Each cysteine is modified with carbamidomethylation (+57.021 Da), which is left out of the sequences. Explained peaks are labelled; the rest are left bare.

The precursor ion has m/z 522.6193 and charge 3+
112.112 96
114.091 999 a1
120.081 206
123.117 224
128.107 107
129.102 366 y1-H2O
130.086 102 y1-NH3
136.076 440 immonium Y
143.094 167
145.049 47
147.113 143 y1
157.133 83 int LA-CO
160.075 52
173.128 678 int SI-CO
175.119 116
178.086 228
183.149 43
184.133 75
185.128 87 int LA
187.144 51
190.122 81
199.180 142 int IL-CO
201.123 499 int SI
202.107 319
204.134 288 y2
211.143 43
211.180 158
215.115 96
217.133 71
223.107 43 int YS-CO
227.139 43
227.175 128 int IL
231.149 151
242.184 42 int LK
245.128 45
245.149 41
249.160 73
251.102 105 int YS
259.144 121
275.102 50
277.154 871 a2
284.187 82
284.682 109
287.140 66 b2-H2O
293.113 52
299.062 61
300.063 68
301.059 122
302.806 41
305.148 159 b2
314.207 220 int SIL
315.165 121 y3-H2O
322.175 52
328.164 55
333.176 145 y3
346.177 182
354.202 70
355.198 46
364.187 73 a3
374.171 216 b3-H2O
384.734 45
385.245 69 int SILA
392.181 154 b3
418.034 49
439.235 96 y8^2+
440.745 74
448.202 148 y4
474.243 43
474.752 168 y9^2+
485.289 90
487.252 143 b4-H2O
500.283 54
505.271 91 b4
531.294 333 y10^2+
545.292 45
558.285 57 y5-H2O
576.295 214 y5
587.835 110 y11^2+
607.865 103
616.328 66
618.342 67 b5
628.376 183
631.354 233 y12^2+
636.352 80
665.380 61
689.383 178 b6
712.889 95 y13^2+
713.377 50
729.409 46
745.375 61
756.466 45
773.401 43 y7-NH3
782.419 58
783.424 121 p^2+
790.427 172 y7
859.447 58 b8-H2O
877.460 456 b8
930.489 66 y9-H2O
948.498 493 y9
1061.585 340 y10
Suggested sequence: (+42.01)-VYSILASTLKDEGK [0.85]
Mass error: +0.8 ppm; Matched intensity: 67%; Bonds covered: 13 of 13; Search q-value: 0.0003; Protein match: WD repeat-containing protein 1 (Wdr1, O88342); Protein positions: 471-484

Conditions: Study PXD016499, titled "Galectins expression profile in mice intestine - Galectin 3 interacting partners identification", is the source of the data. The material is from Mus musculus. Proteins were subjected to digestion with trypsin. Fragmented by HCD.